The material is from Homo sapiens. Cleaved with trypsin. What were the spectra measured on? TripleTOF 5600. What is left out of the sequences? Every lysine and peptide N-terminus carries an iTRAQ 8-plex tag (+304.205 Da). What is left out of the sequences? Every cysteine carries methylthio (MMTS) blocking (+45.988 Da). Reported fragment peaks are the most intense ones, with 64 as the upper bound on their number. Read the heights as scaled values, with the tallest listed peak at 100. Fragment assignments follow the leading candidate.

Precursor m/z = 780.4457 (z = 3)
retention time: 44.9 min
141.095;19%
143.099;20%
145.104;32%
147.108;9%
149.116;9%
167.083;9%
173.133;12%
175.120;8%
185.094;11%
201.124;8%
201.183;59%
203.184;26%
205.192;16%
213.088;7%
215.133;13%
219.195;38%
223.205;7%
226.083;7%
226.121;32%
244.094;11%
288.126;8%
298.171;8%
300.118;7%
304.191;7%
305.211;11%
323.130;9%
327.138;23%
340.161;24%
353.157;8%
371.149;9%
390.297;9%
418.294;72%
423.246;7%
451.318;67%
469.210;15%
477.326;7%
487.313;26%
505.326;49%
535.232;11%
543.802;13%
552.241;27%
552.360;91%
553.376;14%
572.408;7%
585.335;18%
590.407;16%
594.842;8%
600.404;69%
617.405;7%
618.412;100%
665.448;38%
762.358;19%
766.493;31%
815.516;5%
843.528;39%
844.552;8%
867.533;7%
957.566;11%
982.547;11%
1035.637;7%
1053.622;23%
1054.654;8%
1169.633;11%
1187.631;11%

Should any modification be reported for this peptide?
No modifications to list.

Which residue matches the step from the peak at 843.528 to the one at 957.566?
The spacing of 114.038 matches asparagine (N), whose residue mass is 114.043.

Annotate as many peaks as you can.
- y1, 451.318
- y2, 552.360
- y3, 665.448
- y4, 766.493
- y5, 867.533
- y7, 1053.622
- b1, 418.294
- b2, 505.326
- b3, 618.412
- b5, 843.528
- b6, 957.566
- b2-H2O, 487.313
- b3-H2O, 600.404
- b8-H2O, 1169.633
- a1, 390.297
- a2, 477.326
- a3, 590.407
- internal-SL, 201.124
- internal-NE-H2O, 226.083
- internal-NE, 244.094
- internal-PQN, 340.161
- tag ion, 305.211

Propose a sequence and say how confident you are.
1. LSLPQNETVADTTLTK [secure, 99%]